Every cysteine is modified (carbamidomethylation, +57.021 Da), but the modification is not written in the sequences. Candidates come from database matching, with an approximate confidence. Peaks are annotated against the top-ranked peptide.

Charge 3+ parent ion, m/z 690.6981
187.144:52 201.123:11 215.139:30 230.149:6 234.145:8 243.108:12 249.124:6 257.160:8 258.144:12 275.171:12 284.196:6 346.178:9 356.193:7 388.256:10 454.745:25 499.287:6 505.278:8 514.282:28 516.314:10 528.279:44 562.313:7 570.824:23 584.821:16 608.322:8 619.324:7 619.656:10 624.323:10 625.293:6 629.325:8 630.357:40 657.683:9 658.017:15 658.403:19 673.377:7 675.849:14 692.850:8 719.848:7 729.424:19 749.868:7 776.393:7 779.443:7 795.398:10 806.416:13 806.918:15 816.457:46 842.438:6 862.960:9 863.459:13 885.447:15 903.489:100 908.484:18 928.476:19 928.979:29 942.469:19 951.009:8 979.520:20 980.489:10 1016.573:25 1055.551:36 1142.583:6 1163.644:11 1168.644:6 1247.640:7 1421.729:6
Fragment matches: 234.145 -> y2 | 1247.640 -> y12 | 624.323 -> y12^2 | 692.850 -> y13^2 | 749.868 -> y14^2 | 806.416 -> y15^2 | 862.960 -> y16^2 | 928.476 -> y17^2 | 619.324 -> y17^3 | 215.139 -> b2 | 346.178 -> b3 | 201.123 -> y4-NH3^2 | 187.144 -> a2 | 619.656 -> y17^3 M+1 | 806.918 -> y15^2 M+1 | 863.459 -> y16^2 M+1 | 928.979 -> y17^2 M+1
Possible identities:
1) TLMLLNHPDRGGSPYLASK (strong, 90%)
Modifications: none
Elemental formula: C91H148N26O27S
Intensity explained: 25%
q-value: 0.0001
Protein's organism: Chaetomium thermophilum
Residues whose order the peaks leave open: T1-L2, P8-A17, S18-K19
Further peaks fit a co-eluting peptide: IGLTKHEEFLSSVNQLQK (3+), giving 275.171 -> y2 | 284.196 -> b3 | 388.256 -> y3 | 516.314 -> y4 | 630.357 -> y5 | 729.424 -> y6 | 779.443 -> b7 | 816.457 -> y7 | 903.489 -> y8 | 908.484 -> b8 | 1016.573 -> y9 | 1055.551 -> b9 | 1163.644 -> y10 | 1421.729 -> y12

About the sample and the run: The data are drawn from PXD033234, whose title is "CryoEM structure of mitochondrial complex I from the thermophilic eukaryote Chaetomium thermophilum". Species sampled: Thermochaetoides thermophila. Purified complex I reduced with TCEP, alkylated with IAA, digested on S-Trap, C18 desalted; nanoLC on 50 cm C18 column, 45 min gradient, Orbitrap Fusion Lumos data-dependent HCD. The sample: material: purified mitochondrial complex I. Proteolysis: trypsin. Instrument used: Orbitrap Fusion Lumos. Fragmentation used: HCD.